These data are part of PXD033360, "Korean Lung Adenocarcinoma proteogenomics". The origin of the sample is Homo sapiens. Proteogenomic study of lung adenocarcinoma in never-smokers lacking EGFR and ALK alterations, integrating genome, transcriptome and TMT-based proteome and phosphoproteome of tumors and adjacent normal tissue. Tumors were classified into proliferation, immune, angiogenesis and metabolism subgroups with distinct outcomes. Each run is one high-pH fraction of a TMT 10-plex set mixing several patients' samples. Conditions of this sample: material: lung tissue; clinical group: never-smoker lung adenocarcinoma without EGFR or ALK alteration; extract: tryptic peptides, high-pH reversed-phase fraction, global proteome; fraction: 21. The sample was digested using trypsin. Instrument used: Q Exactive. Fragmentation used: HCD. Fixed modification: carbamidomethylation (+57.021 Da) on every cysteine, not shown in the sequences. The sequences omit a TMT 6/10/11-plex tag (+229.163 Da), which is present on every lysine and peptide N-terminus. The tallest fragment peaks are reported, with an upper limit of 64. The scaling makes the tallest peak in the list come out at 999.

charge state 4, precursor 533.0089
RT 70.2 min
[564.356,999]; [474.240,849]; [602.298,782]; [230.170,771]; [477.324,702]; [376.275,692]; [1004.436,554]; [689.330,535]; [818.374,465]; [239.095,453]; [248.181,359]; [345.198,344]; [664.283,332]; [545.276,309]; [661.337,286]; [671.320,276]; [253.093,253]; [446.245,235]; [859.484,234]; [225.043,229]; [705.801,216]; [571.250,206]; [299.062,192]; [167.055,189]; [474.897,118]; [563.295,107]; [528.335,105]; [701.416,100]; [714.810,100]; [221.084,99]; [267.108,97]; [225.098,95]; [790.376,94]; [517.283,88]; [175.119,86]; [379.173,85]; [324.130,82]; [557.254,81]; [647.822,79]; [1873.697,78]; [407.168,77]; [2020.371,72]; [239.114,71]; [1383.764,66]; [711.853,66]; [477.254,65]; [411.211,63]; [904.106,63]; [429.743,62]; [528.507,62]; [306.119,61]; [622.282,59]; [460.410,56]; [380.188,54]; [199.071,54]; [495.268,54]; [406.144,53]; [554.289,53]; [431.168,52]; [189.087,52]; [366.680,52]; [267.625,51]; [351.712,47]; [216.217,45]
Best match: DEAGSEADHEGTHSTK
Est. probability: 99%
Other contenders: nothing close
Modified residues: only the fixed ones | Calculated mass: 2128.0074 Da | Error: -0.4 ppm | Share of listed intensity explained: 75% | Backbone bonds with an ion: 14 of 15 | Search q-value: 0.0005 | Protein match: Fibrinogen alpha chain (FGA, P02671) | Location: 605-620 | Termini: one end was not made by the enzyme
Peak annotations:
564.356  y3
474.240  b2
602.298  b4
230.170  tag ion
477.324  y2
376.275  y1
1004.436  b8
689.330  b5
818.374  b6
345.198  b1
664.283  b11++
545.276  b3
661.337  a5
671.320  b5-H2O
253.093  internal-DH
446.245  a2
859.484  y6
705.801  b12-H2O++
571.250  b9++
563.295  y8++
701.416  y4
714.810  b12++
267.108  internal-HE
225.098  internal-HS
790.376  a6
517.283  a3
324.130  internal-ADH
239.114  internal-TH
528.507  precursor-H2O++++
554.289  y8-H2O++
189.087  internal-ST